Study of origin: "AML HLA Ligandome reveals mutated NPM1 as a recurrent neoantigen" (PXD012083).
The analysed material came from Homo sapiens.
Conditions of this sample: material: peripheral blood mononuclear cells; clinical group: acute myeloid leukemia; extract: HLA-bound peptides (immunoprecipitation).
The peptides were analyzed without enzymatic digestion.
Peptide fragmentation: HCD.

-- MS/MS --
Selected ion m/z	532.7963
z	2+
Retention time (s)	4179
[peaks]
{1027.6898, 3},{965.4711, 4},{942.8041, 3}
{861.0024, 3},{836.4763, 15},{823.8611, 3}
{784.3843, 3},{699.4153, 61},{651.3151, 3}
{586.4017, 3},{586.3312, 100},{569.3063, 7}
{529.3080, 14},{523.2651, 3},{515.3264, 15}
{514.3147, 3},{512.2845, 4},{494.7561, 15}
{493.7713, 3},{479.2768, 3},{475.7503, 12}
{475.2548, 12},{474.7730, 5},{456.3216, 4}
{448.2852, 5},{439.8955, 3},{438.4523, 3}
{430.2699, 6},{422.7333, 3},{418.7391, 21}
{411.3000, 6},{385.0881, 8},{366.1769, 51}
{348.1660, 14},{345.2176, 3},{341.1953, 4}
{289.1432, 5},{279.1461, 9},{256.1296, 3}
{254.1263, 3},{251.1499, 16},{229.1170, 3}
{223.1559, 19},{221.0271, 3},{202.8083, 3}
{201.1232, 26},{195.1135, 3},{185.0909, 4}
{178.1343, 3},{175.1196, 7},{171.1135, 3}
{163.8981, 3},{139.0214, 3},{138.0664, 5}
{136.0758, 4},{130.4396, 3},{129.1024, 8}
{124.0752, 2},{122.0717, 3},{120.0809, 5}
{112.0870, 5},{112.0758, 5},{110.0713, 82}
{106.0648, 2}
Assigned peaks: y1 +R = 175.1196, y5 = 529.3080, y6 +G = 586.3312, y7 +L = 699.4153, y8 +H = 836.4763, y8^2 = 418.7391, b2 +DI = 229.1170, b3 +H = 366.1769, y5-NH3 = 512.2845, y6-NH3 = 569.3063, b3-H2O = 348.1660, a2 = 201.1232, internal LG = 171.1135, internal IH-CO = 223.1559, internal IH = 251.1499, internal GPT = 256.1296, Imm-H = 110.0713, Imm-R-NH3 = 112.0870
Sequences that fit: {"DIHLGPTVGR": "99%"}
Formula: C46H77N15O14 | Calculated mass: 1063.5774 Da | Precursor error: +0.6 ppm | Bond coverage: 5 of 9 | Protein: Transmembrane protein with metallophosphoesterase domain (TMPPE, Q6ZT21) | Observed mass: 1063.578 Da